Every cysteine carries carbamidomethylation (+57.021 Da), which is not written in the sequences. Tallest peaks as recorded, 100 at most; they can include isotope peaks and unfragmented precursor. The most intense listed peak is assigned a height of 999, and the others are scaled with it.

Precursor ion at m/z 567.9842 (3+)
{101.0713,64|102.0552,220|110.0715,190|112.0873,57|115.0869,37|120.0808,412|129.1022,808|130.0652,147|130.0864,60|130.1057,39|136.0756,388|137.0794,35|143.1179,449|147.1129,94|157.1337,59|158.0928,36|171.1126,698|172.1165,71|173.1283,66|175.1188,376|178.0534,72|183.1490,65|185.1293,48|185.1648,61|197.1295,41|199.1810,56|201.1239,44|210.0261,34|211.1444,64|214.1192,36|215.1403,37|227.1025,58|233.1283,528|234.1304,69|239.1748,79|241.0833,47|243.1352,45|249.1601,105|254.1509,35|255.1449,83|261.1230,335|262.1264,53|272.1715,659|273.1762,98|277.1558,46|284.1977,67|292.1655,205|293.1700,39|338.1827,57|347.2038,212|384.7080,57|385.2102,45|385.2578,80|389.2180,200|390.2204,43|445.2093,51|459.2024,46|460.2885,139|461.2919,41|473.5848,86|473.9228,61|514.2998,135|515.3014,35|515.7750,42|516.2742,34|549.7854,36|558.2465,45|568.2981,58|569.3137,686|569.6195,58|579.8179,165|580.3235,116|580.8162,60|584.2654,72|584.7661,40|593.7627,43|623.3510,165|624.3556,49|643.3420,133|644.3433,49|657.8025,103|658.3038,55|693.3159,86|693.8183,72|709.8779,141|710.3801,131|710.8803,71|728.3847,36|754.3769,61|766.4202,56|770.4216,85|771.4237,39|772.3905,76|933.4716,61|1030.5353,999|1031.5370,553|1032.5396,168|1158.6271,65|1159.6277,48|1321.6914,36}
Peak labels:
175.1188,y(1) +R
347.2038,y(3) +AT
460.2885,y(4) +I
623.3510,y(5) +Y
770.4216,y(6) +F
1030.5353,y(8) +PY
515.7750,y(8)++
1158.6271,y(9) +K
579.8179,y(9)++
1321.6914,y(10) +Y
709.8779,y(11)++ +P
473.5848,y(11)+++
766.4202,y(12)++ +L
171.1126,b(2) +VA
284.1977,b(3) +L
158.0928,y(1)-NH3
143.1179,a(2)
157.1337,int(AL-CO)
183.1490,int(LP-CO)
185.1293,int(AL)
211.1444,int(LP)
233.1283,int(PY-CO)
249.1601,int(YI-CO)
261.1230,int(PY)
277.1558,int(YI)
292.1655,int(YK)
389.2180,int(PYK)
112.0873,R-NH3 immonium
120.0808,F immonium
136.0756,Y immonium
137.0794,Y immonium M+1
172.1165,b(2) M+1
234.1304,int(PY-CO) M+1
262.1264,int(PY) M+1
293.1700,int(YK) M+1
390.2204,int(PYK) M+1
461.2919,y(4) M+1
473.9228,y(11)+++ M+1
516.2742,y(8)++ M+1
580.3235,y(9)++ M+1
624.3556,y(5) M+1
710.3801,y(11)++ M+1
710.8803,y(11)++ M+2
771.4237,y(6) M+1
1031.5370,y(8) M+1
1032.5396,y(8) M+2
1159.6277,y(9) M+1
Best match: VALPYKPYFYIATR
How sure: near certain
Modified residues: none; Elemental formula: C85H124N18O19; Monoisotopic mass: 1700.9290 Da; Precursor mass error: +1.0 ppm; Bond coverage: 10 of 13; Protein's organism: Homo sapiens

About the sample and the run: Material from Homo sapiens was analysed. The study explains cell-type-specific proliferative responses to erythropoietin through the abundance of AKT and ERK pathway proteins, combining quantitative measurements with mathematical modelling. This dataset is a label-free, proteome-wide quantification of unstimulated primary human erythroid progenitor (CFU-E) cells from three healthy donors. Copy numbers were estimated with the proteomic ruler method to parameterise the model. Cleaved with trypsin. Ion dissociation was performed by HCD.